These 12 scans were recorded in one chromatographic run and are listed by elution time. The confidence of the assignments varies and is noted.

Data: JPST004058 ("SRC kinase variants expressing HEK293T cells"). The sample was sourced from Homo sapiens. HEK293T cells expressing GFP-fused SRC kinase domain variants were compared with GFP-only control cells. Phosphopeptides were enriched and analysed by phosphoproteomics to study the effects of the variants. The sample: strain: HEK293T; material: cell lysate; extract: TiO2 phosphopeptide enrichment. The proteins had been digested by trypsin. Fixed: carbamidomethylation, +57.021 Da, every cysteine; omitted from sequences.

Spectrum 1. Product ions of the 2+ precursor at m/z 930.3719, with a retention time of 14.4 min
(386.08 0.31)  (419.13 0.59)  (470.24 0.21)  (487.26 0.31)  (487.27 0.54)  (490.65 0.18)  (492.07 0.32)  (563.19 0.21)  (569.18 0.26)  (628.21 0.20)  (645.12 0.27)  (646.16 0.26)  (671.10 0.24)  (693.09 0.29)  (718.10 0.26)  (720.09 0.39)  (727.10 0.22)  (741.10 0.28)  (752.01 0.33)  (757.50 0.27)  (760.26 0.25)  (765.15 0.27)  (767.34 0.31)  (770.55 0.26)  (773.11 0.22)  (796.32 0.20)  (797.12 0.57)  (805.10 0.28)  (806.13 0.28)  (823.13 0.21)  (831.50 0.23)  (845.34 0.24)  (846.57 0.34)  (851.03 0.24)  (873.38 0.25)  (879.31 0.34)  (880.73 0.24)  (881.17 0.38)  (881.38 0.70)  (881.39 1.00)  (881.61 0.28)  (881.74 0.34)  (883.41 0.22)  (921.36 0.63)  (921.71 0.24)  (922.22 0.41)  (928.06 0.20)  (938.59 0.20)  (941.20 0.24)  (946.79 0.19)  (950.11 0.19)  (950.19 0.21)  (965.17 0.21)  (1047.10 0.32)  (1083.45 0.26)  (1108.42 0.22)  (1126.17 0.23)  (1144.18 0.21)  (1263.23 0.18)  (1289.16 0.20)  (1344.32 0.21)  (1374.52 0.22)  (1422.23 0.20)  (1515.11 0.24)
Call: GGGSCSGSAGGGGSGS[Phospho]LPSQR
Match confidence: less likely
Other possibilities: GGGSCSGSAGGGGS[Phospho]GSLPSQR (less likely); GGGSCSGS[Phospho]AGGGGSGSLPSQR (less likely)
Ion assignments for the leading candidate: 487.27 = y4; 767.34 = y6; 419.13 = b5; 563.19 = b7; 470.24 = y4-NH3; 760.26 = b10-H2O; 881.38 = p-H3PO4(2+); 921.36 = p-H2O(2+)

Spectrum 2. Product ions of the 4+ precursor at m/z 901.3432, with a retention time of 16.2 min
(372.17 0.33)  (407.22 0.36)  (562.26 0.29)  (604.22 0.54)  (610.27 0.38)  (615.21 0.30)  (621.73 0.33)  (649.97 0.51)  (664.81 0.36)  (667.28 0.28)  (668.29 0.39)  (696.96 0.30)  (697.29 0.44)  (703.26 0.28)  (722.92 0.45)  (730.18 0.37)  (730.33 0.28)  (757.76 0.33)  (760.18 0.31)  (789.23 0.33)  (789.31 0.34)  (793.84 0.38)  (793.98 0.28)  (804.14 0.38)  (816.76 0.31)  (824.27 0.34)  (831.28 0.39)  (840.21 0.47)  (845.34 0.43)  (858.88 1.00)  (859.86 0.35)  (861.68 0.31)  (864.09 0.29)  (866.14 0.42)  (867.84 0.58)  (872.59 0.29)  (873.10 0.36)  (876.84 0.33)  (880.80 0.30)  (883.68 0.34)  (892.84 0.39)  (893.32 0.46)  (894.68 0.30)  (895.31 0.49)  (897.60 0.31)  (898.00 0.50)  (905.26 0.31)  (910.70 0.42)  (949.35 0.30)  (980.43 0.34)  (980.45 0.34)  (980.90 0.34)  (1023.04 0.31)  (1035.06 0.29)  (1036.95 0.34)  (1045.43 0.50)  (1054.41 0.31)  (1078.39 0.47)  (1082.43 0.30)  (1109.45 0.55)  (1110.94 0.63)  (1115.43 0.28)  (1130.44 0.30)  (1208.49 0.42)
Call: EELEQQT[Phospho]DGDCEEDEEEENDGETPKSSHEK
Match confidence: about even
Ion assignments: 664.81 = y12(2+); 793.84 = y14(2+); 696.96 = y18(3+); 1109.45 = y19(2+); 949.35 = y24(3+); 1115.43 = y28(3+); 372.17 = b3; 876.84 = p-H3PO4(4+)

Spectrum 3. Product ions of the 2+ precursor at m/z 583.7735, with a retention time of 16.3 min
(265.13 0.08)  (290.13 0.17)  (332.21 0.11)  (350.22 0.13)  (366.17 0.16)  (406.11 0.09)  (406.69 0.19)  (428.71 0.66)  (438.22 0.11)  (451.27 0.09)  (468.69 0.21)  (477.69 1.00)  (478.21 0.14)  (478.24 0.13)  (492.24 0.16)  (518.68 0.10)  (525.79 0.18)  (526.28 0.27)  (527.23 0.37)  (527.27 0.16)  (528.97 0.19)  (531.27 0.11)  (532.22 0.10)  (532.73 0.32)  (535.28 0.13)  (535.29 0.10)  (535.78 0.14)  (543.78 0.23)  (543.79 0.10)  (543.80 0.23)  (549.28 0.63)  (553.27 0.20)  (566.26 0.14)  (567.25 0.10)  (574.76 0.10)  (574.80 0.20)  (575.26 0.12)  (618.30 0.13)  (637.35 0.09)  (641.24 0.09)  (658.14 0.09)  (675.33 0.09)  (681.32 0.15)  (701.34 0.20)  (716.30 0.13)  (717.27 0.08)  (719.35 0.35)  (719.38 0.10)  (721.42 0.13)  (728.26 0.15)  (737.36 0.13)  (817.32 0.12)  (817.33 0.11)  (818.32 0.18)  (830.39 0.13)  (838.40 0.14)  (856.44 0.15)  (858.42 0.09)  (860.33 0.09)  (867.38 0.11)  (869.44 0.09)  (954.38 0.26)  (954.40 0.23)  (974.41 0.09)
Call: LVHTS[Phospho]PNYR
Match confidence: almost certain
Monoisotopic mass: 1165.5281 Da; Bond coverage: 5 of 8; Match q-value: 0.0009
Ion assignments: 549.28 = y4; 817.32 = y6; 954.38 = y7; 477.69 = y7(2+); 527.23 = y8(2+); 350.22 = b3; 451.27 = b4; 531.27 = y4-H2O; 618.30 = y5-H3PO4; 719.35 = y6-H3PO4; 428.71 = y7-H3PO4(2+); 468.69 = y7-H2O(2+); 478.24 = y8-H3PO4(2+); 332.21 = b3-H2O; 974.41 = b8-H2O; 574.76 = p-H2O(2+); 575.26 = p-NH3(2+); 406.11 = internal HTS[Phospho]

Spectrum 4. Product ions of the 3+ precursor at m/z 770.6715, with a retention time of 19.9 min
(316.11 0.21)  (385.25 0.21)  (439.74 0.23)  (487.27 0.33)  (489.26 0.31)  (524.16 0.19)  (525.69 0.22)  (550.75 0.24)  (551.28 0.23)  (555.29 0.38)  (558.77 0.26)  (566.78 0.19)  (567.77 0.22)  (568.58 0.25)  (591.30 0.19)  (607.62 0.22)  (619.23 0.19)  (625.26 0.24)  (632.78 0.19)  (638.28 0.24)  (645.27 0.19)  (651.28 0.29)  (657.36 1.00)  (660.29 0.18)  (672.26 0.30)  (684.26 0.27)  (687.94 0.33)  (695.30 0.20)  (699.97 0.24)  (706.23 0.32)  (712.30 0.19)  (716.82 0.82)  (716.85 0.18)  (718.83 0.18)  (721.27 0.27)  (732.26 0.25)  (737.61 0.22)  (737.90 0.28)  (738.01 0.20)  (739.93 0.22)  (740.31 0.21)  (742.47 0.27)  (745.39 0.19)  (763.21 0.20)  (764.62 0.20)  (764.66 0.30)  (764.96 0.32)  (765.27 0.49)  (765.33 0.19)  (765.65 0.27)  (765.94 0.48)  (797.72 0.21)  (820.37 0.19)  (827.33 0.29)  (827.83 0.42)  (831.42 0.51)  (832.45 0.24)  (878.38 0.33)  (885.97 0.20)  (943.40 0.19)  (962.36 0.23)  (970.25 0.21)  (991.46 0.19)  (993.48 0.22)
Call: RESIS[Phospho]PQPADSACSSPAPSTGK
Match confidence: more likely than not
Other possibilities: RES[Phospho]ISPQPADSACSSPAPSTGK (less likely)
Ion assignments for the leading candidate: 489.26 = y5; 657.36 = y7; 831.42 = y9; 991.46 = y10; 632.78 = y13(2+); 716.82 = y15(2+); 878.38 = b7; 660.29 = b12(2+); 740.31 = b13(2+); 827.33 = b15(2+); 820.37 = y17-H2O(2+); 555.29 = b5-H3PO4; 651.28 = b12-H2O(2+); 738.01 = p-H3PO4(3+); 764.66 = p-H2O(3+); 827.83 = b15(2+) 13C

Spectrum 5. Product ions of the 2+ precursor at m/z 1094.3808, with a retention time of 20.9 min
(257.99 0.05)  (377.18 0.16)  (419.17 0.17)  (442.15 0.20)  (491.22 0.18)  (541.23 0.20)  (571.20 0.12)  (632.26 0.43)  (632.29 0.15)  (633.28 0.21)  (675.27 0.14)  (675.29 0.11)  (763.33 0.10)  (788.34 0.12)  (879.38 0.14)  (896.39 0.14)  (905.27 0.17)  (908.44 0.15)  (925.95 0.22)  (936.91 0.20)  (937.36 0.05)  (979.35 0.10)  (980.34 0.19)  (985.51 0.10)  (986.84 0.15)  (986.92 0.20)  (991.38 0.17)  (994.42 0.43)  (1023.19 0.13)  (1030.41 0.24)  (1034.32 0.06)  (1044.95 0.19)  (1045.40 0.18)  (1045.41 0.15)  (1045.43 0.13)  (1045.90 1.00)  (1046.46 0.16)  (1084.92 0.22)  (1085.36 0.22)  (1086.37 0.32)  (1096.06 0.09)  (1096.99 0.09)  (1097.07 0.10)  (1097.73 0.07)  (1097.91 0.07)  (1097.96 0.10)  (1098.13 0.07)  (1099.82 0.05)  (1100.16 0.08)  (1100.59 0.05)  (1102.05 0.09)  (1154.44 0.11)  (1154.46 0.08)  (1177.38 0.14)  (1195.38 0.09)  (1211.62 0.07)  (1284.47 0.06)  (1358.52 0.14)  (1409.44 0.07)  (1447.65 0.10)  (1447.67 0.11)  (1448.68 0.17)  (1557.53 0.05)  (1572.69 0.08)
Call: SQSDVDFQSCESCS[Phospho]NSDR
Match confidence: about even
Other possibilities: SQSDVDFQSCES[Phospho]CSNSDR (less likely)
Ion assignments for the leading candidate: 377.18 = y3; 491.22 = y4; 905.27 = y7; 1034.32 = y8; 1409.44 = y11; 986.84 = y16(2+); 632.26 = b6; 994.42 = b9; 1154.44 = b10; 1045.40 = p-H3PO4(2+); 1085.36 = p-H2O(2+)

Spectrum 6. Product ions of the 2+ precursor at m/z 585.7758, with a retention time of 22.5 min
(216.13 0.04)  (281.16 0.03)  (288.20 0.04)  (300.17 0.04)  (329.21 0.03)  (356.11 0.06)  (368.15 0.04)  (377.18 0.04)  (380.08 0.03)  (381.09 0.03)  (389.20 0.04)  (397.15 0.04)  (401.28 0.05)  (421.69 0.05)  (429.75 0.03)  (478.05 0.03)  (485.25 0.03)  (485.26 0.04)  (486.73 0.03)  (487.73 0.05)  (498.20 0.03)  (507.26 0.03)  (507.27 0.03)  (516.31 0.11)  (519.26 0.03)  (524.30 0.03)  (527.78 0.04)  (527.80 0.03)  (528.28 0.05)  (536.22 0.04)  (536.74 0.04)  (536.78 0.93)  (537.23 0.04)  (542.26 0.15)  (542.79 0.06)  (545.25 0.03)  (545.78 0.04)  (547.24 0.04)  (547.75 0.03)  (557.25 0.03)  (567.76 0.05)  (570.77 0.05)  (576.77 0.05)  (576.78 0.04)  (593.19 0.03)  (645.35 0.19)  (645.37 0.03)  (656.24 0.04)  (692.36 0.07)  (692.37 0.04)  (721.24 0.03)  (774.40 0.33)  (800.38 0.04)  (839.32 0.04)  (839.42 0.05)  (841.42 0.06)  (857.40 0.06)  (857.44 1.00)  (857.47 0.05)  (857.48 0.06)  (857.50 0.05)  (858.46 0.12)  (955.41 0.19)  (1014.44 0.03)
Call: SKT[Phospho]EEDILR
Match confidence: almost certain
Monoisotopic mass: 1169.5329 Da; Bond coverage: 7 of 8; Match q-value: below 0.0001
Ion assignments: 288.20 = y2; 401.28 = y3; 516.31 = y4; 645.35 = y5; 774.40 = y6; 955.41 = y7; 542.26 = y8(2+); 216.13 = b2; 397.15 = b3; 857.44 = y7-H3PO4; 557.25 = b5-H3PO4; 536.78 = p-H3PO4(2+); 576.77 = p-H2O(2+)

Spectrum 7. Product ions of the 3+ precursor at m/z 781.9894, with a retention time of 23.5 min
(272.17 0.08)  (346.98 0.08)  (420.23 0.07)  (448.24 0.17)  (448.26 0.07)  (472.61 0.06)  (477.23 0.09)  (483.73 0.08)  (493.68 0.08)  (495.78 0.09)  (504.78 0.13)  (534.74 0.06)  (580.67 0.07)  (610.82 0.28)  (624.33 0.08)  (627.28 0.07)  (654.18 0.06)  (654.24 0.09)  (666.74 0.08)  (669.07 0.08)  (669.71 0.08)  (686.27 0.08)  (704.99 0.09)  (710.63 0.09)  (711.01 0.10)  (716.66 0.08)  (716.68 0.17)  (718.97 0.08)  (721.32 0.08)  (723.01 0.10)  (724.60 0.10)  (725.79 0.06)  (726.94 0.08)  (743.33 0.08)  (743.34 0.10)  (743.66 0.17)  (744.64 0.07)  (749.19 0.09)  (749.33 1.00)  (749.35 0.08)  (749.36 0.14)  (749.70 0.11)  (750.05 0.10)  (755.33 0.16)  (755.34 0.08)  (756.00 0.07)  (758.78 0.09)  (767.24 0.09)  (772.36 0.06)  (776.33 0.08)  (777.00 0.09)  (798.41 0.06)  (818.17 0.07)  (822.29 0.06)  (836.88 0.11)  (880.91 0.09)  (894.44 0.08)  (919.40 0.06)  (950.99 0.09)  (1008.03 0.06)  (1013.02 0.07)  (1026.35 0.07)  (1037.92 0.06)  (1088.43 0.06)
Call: TNSS[Phospho]DSERS[Phospho]PDLGHSTQIPR
Match confidence: less likely
Other possibilities: TNS[Phospho]SDSERS[Phospho]PDLGHSTQIPR (less likely); T[Phospho]NSSDSERS[Phospho]PDLGHSTQIPR (less likely); TNSSDS[Phospho]ERS[Phospho]PDLGHSTQIPR (less likely)
Ion assignments for the leading candidate: 272.17 = y2; 448.24 = y8(2+); 504.78 = y9(2+); 610.82 = y11(2+); 772.36 = y13(2+); 836.88 = y14(2+); 822.29 = b14(2+); 495.78 = y9-H2O(2+); 654.18 = b6-H2O; 1026.35 = b9-H3PO4; 749.33 = p-H3PO4(3+); 776.33 = p-NH3(3+)

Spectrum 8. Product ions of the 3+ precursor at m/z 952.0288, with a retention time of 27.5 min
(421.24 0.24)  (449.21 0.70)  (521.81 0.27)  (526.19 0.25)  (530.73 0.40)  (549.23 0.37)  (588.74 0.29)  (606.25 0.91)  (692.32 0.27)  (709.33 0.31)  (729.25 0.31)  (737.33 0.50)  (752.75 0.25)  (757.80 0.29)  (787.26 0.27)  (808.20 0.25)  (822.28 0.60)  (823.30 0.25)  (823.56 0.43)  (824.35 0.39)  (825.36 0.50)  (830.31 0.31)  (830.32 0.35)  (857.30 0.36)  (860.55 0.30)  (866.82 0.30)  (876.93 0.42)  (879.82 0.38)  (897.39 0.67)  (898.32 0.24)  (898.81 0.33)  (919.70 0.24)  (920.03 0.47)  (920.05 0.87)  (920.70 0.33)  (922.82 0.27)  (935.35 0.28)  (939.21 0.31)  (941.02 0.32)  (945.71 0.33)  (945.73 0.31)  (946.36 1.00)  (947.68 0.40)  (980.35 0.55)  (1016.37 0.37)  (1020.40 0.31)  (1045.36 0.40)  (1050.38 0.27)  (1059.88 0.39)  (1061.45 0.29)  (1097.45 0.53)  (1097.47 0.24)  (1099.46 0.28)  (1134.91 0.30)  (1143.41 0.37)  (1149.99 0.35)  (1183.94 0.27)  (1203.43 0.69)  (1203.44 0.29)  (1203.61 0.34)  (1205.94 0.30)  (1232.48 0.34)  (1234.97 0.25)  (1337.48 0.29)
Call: RYEPYGMY[Phospho]SDDDANSDASSVCSER
Match confidence: about even
Other possibilities: RYEPYGMYS[Phospho]DDDANSDASSVCSER (about even)
Ion assignments for the leading candidate: 737.33 = y6; 824.35 = y7; 1097.45 = y10; 549.23 = y10(2+); 606.25 = y11(2+); 1203.43 = y21(2+); 449.21 = b3; 709.33 = b5; 897.39 = b7; 729.25 = b11(2+); 822.28 = b13(2+); 922.82 = b15(2+); 980.35 = b16(2+); 692.32 = b5-NH3; 1050.38 = b18-H2O(2+); 1143.41 = b20-H2O(2+); 946.36 = p-NH3(3+)

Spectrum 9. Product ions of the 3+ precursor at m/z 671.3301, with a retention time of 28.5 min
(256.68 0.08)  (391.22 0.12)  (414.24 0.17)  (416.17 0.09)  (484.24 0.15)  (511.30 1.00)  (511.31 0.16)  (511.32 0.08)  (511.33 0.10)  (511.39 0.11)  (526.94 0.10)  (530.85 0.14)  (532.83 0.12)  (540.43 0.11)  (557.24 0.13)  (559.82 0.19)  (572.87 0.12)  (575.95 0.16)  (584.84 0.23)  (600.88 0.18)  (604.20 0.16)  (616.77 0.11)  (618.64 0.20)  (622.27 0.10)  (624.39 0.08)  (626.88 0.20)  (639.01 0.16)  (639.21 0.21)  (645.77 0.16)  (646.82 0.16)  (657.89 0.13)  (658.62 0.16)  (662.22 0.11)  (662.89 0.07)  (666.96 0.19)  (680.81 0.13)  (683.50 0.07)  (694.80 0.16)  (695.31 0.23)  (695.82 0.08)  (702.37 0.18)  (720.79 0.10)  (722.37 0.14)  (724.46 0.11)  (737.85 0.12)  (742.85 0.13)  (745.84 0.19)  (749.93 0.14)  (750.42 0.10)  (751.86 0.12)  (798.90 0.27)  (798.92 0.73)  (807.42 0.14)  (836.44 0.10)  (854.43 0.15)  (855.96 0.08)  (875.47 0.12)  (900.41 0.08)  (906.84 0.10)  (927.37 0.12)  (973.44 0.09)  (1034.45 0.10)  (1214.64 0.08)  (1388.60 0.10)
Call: ASQEPS[Phospho]PKPGTEVIPAAPR
Match confidence: about even
Other possibilities: ASQEPSPKPGT[Phospho]EVIPAAPR (less likely)
Ion assignments for the leading candidate: 414.24 = y4; 511.30 = y5; 624.39 = y6; 798.92 = y15(2+); 575.95 = y16(3+); 618.64 = y17(3+); 416.17 = b4; 1388.60 = b13; 694.80 = b13(2+); 657.89 = y13-H2O(2+); 749.93 = y15-H3PO4(2+); 854.43 = y16-H2O(2+); 662.22 = b6-H2O; 702.37 = b14-H3PO4(2+); 484.24 = internal PGTEV

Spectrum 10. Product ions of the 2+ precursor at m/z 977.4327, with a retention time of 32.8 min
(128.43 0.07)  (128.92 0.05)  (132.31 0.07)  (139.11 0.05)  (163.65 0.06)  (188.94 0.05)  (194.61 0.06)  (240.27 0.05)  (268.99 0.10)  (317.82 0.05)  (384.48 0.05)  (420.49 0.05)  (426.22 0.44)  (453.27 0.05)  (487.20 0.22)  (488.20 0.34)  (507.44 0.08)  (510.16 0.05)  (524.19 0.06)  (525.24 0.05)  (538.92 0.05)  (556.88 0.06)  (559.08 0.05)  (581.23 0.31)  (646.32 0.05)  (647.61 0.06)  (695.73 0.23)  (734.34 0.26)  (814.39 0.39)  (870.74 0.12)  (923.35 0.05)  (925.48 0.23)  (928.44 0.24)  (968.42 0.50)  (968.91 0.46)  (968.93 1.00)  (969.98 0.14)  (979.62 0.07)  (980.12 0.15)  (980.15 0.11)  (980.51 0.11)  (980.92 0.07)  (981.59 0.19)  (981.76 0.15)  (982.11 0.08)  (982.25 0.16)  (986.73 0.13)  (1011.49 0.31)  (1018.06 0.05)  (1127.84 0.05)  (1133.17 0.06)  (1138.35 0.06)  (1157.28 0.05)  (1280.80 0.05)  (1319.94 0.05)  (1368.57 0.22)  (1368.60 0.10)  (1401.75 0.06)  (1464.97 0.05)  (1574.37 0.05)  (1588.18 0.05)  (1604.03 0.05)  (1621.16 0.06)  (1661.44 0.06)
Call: EELDVVEESHY[Phospho]IQQR
Match confidence: about even
Other possibilities: EELDVVEES[Phospho]HYIQQR (less likely)
Ion assignments for the leading candidate: 1368.60 = y10; 734.34 = y11(2+); 487.20 = b4; 814.39 = b7; 928.44 = p-H3PO4(2+); 968.42 = p-H2O(2+); 968.93 = p-NH3(2+)

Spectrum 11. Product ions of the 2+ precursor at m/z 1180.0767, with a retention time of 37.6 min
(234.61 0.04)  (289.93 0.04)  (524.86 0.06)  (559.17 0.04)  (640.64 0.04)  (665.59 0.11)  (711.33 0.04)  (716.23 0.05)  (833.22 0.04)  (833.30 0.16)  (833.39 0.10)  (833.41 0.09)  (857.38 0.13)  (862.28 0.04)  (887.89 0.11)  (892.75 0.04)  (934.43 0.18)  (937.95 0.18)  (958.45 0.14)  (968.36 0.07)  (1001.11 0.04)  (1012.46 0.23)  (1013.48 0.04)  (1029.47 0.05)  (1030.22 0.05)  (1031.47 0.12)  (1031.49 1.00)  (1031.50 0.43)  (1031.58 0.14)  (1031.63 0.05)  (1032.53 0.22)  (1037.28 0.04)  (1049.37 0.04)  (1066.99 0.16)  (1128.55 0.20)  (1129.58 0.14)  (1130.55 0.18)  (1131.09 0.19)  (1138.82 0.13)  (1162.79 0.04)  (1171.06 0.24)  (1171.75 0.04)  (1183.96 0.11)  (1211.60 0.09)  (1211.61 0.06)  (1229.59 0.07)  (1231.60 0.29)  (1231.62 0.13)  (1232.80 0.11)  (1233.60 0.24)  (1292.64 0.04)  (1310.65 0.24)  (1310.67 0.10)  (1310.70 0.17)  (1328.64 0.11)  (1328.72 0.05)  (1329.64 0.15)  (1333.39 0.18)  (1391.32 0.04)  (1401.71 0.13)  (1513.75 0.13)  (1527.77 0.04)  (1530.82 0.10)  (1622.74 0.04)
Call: LLEENETEAVTVPTPSPT[Phospho]PVR
Match confidence: about even
Other possibilities: LLEENETEAVTVPTPS[Phospho]PTPVR (about even)
Ion assignments for the leading candidate: 833.39 = y7; 934.43 = y8; 1031.49 = y9; 1130.55 = y10; 1231.60 = y11; 1401.71 = y13; 937.95 = y17(2+); 1066.99 = y19(2+); 1029.47 = b9; 1128.55 = b10; 1229.59 = b11; 1328.64 = b12; 1013.48 = y9-H2O; 1012.46 = b9-NH3; 1310.65 = b12-H2O; 1131.09 = p-H3PO4(2+); 1171.06 = p-H2O(2+); 1329.64 = b12 13C

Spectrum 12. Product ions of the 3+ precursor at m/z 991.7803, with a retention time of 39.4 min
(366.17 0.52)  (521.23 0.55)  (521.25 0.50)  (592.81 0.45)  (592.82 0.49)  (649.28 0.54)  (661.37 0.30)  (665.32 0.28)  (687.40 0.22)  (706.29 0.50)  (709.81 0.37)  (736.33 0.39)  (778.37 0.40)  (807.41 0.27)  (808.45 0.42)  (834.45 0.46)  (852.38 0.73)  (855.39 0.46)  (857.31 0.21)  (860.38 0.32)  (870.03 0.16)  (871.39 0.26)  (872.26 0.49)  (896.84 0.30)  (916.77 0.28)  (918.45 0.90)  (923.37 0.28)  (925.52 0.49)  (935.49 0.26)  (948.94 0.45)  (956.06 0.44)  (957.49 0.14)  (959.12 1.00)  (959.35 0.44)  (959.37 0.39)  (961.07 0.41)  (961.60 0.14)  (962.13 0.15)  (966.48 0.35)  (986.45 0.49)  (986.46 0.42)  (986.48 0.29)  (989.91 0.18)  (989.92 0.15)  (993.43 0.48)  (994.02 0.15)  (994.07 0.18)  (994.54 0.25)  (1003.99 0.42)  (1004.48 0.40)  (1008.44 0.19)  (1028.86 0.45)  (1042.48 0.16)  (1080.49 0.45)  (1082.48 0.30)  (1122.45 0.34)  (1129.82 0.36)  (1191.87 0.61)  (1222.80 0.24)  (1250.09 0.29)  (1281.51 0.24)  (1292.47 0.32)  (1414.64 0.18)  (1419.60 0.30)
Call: EVHDELEDLPSPPPPLS[Phospho]PPPTTS[Phospho]PHK
Match confidence: more likely than not
Other possibilities: EVHDELEDLPSPPPPLS[Phospho]PPPTT[Phospho]SPHK (less likely); EVHDELEDLPSPPPPLS[Phospho]PPPT[Phospho]TSPHK (less likely)
Ion assignments for the leading candidate: 649.28 = y5; 521.25 = y9(2+); 709.81 = y12(2+); 855.39 = y15(2+); 366.17 = b3; 852.38 = b7; 1080.49 = b9; 778.37 = b14(2+); 966.48 = b18-H3PO4(2+); 959.12 = p-H3PO4(3+)